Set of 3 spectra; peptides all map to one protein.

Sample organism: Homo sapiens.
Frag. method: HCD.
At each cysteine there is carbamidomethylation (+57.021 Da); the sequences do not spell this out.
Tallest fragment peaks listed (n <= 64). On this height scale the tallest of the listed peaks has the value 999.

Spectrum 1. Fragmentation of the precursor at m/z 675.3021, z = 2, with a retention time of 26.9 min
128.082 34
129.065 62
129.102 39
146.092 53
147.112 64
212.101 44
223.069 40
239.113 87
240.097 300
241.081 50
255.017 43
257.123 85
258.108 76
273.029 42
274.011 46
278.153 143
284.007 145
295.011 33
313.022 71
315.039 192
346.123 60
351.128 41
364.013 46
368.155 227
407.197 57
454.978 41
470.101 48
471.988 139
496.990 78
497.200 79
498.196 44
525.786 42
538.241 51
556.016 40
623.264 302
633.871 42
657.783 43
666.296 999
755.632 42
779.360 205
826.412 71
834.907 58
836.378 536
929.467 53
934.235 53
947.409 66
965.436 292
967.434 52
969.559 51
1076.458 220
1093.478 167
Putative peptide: QQQEGGVSEEMK
Posterior probability: 0.99
Identified fragments:
ion	m/z
y1-H2O	129.10
y1	147.11
b2-H2O	239.11
b2-NH3	240.10
b2	257.12
internal QE	258.11
y2	278.15
internal SEE	346.12
b3-NH3	368.16
y3	407.20
b4-NH3	497.20
y10-H2O²⁺	538.24
y5	623.26
precursor-H2O²⁺	666.30
y7	779.36
y8	836.38
y9-H2O	947.41
y9	965.44
y10-NH3	1076.46
y10	1093.48

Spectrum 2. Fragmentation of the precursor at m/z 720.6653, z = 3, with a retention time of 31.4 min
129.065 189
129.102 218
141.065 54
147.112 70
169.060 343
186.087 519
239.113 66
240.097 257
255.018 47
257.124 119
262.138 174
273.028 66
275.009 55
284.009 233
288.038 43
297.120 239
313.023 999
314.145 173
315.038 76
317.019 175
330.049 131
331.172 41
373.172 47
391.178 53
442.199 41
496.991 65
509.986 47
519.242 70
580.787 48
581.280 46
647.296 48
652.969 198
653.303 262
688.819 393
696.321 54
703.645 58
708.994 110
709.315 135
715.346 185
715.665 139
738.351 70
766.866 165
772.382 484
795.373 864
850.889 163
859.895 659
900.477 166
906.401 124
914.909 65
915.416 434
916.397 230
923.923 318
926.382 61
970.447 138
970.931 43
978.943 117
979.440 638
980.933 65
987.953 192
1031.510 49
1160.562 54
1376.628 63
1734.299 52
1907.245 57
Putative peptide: GQQQEGGVSEEMKGPVQEDK
Posterior probability: 0.99
Identified fragments:
ion	m/z
y1-H2O	129.10
y1	147.11
b2-NH3	169.06
b2	186.09
internal QQ	257.12
y2	262.14
b3-NH3	297.12
b3	314.15
y3-H2O	373.17
y3	391.18
b4	442.20
y4	519.24
y10²⁺	580.79
y12²⁺	688.82
y13²⁺	738.35
y14²⁺	766.87
y7	772.38
y15²⁺	795.37
y16-H2O²⁺	850.89
y16²⁺	859.90
y8	900.48
y17-H2O²⁺	914.91
y17-NH3²⁺	915.42
y17²⁺	923.92
y18-H2O²⁺	978.94
y18-NH3²⁺	979.44
y18²⁺	987.95
y9	1031.51
y10	1160.56
y12	1376.63

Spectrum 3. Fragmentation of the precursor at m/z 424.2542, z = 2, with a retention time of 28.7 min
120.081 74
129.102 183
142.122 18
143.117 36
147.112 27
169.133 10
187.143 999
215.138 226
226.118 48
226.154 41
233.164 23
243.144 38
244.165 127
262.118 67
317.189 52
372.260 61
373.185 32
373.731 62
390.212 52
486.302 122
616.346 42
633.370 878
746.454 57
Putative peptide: TLFNKPK
Posterior probability: 0.99
Identified fragments:
ion	m/z
immonium F	120.08
y1-H2O	129.10
y1	147.11
a2	187.14
b2	215.14
y2-H2O	226.15
internal NK	243.14
y2	244.17
internal FN	262.12
y5²⁺	317.19
y3	372.26
y6²⁺	373.73
internal FNK	390.21
y4	486.30
y5-NH3	616.35
y5	633.37
y6	746.45

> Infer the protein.
Raftlin (RFTN1, Q14699).

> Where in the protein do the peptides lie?
TLFNKPK (281-287), GQQQEGGVSEEMKGPVQEDK (497-516), QQQEGGVSEEMK (498-509).

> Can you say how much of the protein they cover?
Coverage = 27/578 residues = 5%.